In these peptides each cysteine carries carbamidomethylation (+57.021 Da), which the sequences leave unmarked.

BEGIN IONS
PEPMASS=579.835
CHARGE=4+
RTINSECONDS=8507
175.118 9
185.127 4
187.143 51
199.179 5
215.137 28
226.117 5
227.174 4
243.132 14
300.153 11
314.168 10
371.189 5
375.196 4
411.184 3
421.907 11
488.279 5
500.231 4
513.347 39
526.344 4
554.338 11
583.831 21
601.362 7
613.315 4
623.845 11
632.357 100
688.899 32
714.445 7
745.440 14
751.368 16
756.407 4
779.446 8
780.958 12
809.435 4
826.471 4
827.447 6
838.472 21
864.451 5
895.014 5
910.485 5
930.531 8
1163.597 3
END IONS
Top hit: TLLEALDAILPPSRPTDKPLR
Probability: 0.99
Other contenders: nothing close
Mods: none; Calculated mass: 2315.3213 Da; Bond coverage: 12 of 20; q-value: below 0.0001; Source protein: Elongation factor 1-alpha (LOC115578801, A0A671YTV1); Protein positions: 227-247; Taxon: Sparus aurata; Neutral mass: 2315.311 Da
Matched peaks:
175.12  y1
513.35  y4
826.47  y7
583.83  y10^2
632.36  y11^2
421.91  y11^3
688.90  y12^2
745.44  y13^2
780.96  y14^2
838.47  y15^2
895.01  y16^2
930.53  y17^2
215.14  b2
756.41  b7
827.45  b8
623.85  y11-NH3^2
809.44  b8-H2O
187.14  a2
185.13  int. AL
199.18  int. LL-CO
227.17  int. LL
243.13  int. LE
300.15  int. ALD
314.17  int. LEA
371.19  int. ALDA

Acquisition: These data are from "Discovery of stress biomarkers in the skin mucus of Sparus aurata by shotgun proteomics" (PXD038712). The sample analysed here came from Sparus aurata. The sample: material: skin mucus; treatment: hypoxia. Enzyme used for proteolysis: trypsin. Spectra were acquired on Q Exactive.